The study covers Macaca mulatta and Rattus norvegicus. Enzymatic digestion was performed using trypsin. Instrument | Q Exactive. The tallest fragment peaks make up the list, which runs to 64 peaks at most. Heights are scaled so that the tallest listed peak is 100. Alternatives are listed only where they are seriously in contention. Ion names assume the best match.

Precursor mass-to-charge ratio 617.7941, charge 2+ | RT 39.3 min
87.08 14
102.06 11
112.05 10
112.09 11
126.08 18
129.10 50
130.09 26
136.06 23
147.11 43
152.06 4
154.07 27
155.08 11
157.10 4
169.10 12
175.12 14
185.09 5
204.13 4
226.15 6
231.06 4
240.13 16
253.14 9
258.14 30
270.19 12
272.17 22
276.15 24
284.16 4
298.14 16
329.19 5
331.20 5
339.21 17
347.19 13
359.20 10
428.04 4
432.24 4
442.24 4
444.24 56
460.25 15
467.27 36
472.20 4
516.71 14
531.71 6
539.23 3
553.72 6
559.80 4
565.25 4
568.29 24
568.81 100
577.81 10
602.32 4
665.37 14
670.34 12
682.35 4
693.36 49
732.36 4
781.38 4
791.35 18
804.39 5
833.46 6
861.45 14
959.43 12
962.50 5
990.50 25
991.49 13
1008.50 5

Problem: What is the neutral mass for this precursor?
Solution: Mass (neutral) 1233.574 Da, computed as (m/z − 1.00728) × 2.

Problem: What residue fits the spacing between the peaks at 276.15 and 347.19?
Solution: Difference 71.04, in line with alanine (A) (residue mass 71.04).

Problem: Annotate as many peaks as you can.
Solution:
147.11,y1 +K
276.15,y2 +E
347.19,y3 +A
444.24,y4 +P
670.34,y6 +PE
270.19,b2 +RL
565.25,b4 +S(+79.97)Q
791.35,b6 +PE
959.43,b8 +PA
129.10,y1-H2O
130.09,y1-NH3
258.14,y2-H2O
339.21,b3-H3PO4
467.27,b4-H3PO4
693.36,b6-H3PO4
861.45,b8-H3PO4
990.50,b9-H3PO4
568.81,prec-H3PO4 2+
169.10,PA internal
298.14,EPA internal
102.06,Imm-E
112.09,Imm-R-NH3

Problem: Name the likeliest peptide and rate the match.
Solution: RLS(+79.97)QPEPAEK
Reliability: 0.99